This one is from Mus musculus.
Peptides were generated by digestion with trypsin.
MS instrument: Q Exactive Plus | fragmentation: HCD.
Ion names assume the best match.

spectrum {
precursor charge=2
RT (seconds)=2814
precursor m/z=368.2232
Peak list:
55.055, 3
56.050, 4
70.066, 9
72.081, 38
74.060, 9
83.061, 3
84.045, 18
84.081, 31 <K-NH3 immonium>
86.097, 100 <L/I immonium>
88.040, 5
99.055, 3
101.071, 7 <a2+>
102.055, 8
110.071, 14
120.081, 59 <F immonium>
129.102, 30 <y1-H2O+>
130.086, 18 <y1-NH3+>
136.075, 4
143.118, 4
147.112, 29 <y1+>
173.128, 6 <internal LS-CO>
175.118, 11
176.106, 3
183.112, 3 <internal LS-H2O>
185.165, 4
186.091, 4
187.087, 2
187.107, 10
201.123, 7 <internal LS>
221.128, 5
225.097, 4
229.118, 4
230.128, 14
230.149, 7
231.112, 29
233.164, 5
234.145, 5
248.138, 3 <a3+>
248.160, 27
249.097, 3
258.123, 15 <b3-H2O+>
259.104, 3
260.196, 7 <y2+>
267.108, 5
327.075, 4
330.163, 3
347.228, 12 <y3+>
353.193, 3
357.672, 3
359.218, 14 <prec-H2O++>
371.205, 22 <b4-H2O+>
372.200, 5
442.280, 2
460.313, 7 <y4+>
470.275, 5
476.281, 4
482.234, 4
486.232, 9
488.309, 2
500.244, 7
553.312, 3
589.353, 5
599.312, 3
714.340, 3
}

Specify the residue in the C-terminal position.
Lysine (K).

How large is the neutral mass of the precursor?
With 1.00728 as the proton mass, (m/z − 1.00728) × 2 = 734.432 Da.

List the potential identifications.
GAFLSLK
How sure: fairly confident

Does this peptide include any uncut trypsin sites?
No.

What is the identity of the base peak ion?
The ion at m/z 86.097 is L/I immonium, corresponding to the immonium ion of leucine or isoleucine.

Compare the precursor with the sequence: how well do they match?
Calc. m/z 368.2236, error -1.1 ppm.

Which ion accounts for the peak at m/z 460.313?
mz=460.313; ion=y4+; description=the last 4 residues (LSLK), charge 1+